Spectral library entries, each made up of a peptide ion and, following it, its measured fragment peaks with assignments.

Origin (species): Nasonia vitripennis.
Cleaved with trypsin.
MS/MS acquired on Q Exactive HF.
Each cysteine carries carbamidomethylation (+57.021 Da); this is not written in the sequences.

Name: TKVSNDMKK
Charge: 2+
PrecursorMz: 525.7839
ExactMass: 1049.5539
peaks:
  84.045: 33
  84.082: 168  # immonium K-NH3
  101.108: 26  # immonium K
  110.073: 25
  129.103: 1000  # y1-H2O+
  130.086: 71  # y1-NH3+
  147.113: 124  # y1+
  169.096: 24
  212.138: 36  # b2-H2O+
  215.075: 42
  230.150: 257  # b2+
  275.208: 43  # y2+
  302.456: 31
  329.218: 93  # b3+
  406.248: 75  # y3+
  448.151: 30  # int SNDM
  475.258: 73  # y8++
  516.778: 36  # precursor-H2O++
  517.275: 66  # precursor-NH3++
  645.321: 24  # b6+
  722.353: 243  # y6+
  753.459: 23
  821.422: 462  # y7+
  823.414: 29
Match confidence: 0.99

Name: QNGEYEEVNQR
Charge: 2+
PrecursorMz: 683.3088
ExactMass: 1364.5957
peaks:
  101.071: 137  # a1+
  110.071: 289
  129.102: 297
  136.076: 377  # immonium Y
  147.113: 110
  149.909: 86
  166.060: 339
  175.119: 493  # y1+
  181.060: 133
  187.071: 331  # int GE
  198.087: 130
  215.528: 131
  223.153: 93
  225.097: 118  # b2-H2O+
  226.081: 420  # b2-NH3+
  234.123: 130
  243.108: 311  # b2+
  251.149: 599
  276.164: 322
  283.103: 117  # b3-NH3+
  293.113: 123  # int EY
  303.179: 101  # y2+
  380.192: 151
  394.136: 94
  395.119: 262
  412.146: 364  # b4-NH3+
  417.218: 404  # y3+
  421.248: 93
  429.087: 94
  516.288: 592  # y4+
  575.208: 101  # b5-NH3+
  626.745: 595
  645.328: 806  # y5+
  665.433: 479
  665.790: 151
  666.422: 976
  674.299: 1000  # precursor-H2O++
  675.294: 184
  756.356: 159  # y6-H2O+
  774.372: 963  # y6+
  937.439: 942  # y7+
  986.380: 384
  987.400: 99
  1066.489: 110  # y8+
  1115.430: 836
  1123.501: 676  # y9+
  1237.557: 133  # y10+
Match confidence: 0.90